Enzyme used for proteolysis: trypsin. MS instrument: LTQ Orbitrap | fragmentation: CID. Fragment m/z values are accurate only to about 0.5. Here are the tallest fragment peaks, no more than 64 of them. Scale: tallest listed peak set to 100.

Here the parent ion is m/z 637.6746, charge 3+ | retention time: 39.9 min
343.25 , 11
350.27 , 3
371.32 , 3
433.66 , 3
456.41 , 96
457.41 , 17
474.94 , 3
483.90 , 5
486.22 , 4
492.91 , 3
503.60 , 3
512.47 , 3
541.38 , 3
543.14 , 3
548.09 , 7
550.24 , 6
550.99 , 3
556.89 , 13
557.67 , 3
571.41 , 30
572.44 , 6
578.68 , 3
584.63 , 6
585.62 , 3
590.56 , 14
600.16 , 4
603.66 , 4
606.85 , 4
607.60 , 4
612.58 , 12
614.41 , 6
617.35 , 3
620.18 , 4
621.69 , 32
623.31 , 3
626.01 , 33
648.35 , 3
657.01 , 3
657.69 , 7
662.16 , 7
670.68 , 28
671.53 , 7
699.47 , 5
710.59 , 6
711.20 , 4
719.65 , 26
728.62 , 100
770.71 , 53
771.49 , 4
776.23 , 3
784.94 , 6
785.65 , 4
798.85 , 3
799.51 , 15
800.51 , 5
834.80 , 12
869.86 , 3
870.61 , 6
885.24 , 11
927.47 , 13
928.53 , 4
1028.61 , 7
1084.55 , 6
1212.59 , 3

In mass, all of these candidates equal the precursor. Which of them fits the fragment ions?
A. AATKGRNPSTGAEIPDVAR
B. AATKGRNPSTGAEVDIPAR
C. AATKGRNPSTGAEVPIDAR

Answer: B (AATKGRNPSTGAEVDIPAR). Series b and y, matched ions: 17 for A, 21 for B and 19 for C.

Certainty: confident
Fragment annotation: {"y3": 343.25, "y4": 456.41, "y5": 571.41, "y7": 799.51, "y8": 870.61, "y9": 927.47, "y10": 1028.61, "y12++": 606.85, "y15++": 770.71, "y16++": 834.80, "y17++": 885.24, "y17+++": 590.56, "b7": 699.47, "b7++": 350.27, "b10++": 492.91, "b13++": 621.69, "b15++": 728.62, "b16++": 784.94, "b13-H2O++": 612.58, "b15-H2O++": 719.65, "b12++ or y16+++": 556.89, "b14++ or y6": 670.68, "y4 M+1": 457.41, "y5 M+1": 572.44, "y7 M+1": 800.51, "y9 M+1": 928.53}